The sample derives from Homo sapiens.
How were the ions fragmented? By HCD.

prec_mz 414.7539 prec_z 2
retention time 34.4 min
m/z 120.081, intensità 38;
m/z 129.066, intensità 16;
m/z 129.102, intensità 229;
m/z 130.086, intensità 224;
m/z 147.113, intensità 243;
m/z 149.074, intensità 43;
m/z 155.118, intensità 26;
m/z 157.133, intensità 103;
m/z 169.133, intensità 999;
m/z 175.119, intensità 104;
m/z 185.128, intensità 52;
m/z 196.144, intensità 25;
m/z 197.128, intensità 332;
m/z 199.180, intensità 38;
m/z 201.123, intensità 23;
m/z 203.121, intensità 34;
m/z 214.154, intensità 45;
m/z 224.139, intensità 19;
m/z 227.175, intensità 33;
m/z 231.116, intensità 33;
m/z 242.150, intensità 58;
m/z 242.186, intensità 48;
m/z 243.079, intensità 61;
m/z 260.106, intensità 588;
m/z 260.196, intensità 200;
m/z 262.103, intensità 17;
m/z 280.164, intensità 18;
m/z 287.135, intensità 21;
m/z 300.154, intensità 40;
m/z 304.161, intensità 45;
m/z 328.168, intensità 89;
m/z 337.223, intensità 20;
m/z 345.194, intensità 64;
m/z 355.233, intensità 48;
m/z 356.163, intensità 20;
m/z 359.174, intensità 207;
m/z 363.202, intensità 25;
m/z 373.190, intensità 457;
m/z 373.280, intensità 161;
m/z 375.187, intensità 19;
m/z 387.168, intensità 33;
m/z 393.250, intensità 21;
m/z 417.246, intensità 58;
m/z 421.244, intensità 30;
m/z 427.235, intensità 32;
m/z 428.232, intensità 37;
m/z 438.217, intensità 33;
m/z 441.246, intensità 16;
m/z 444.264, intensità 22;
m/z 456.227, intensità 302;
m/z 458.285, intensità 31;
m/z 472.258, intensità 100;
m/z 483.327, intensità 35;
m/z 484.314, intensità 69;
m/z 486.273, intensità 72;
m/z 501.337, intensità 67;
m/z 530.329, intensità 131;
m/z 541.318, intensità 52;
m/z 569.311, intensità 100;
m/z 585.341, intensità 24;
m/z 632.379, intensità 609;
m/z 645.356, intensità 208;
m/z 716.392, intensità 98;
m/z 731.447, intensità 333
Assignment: PVMQILK
Reliability: near certain, 99%
Chemical formula: C38H69N9O9S | Calculated mass: 827.4939 Da | Explained intensity: 80% | Bond coverage: 6 of 6 | From protein: Aldehyde dehydrogenase, mitochondrial (ALDH2, P05091) | Residues: 420-426 | Taxon: Homo sapiens | Precursor neutral mass: 827.493 Da | Order taken from the database: none
Fragment annotation: y1-H2O+ 129.102; y1-NH3+ 130.086; y1+ 147.113; a2+ 169.133; b2+ 197.128; internal-IL-CO 199.180; internal-VM-CO 203.121; internal-QI-CO 214.154; internal-IL 227.175; internal-VM 231.116; internal-QI 242.150; y2-H2O+ 242.186; internal-MQ 260.106; y2+ 260.196; b3+ 328.168; internal-QIL 355.233; internal-VMQ 359.174; internal-MQI 373.190; y3+ 373.280; a4+ 428.232; b4-H2O+ 438.217; b4+ 456.227; internal-VMQI 472.258; y4-H2O+ 483.327; y4-NH3+ 484.314; internal-MQIL 486.273; y4+ 501.337; a5+ 541.318; b5+ 569.311; y5+ 632.379; y6+ 731.447